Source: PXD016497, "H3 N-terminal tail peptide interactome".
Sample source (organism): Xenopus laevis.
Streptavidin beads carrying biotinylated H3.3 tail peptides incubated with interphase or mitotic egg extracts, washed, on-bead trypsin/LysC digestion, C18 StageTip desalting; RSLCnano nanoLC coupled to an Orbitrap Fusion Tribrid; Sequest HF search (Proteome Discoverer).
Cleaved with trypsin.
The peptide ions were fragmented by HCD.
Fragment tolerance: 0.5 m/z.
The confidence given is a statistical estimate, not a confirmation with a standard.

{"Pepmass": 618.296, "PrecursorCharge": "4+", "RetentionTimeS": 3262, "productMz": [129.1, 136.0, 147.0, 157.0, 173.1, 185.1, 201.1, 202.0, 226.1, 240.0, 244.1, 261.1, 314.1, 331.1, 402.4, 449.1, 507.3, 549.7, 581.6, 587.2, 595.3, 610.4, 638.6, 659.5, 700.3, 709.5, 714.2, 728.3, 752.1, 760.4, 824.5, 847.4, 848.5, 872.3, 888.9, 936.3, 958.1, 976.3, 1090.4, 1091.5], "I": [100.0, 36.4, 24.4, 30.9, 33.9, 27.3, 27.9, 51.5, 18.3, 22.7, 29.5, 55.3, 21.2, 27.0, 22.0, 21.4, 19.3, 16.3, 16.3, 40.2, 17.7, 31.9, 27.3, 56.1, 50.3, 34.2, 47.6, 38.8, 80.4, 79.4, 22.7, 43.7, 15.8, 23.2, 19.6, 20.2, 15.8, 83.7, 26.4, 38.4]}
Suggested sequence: SNEYSIEKPMEILDQDKQM(ox)R
Conf.: more likely than not
Not ruled out: SNEYSIEKPM(ox)EILDQDKQMR, less likely
Measured neutral mass: 2469.155 Da
Fragment assignments (best match): 136.0 immonium Y, 157.0 y1-18, 185.1 b2-17, 202.0 b2, 314.1 b3-17, 331.1 b3, 507.3 y12^3, 714.2 y17^3, 760.4 y12^2, 824.5 y13^2, 888.9 y14^2, 936.3 y7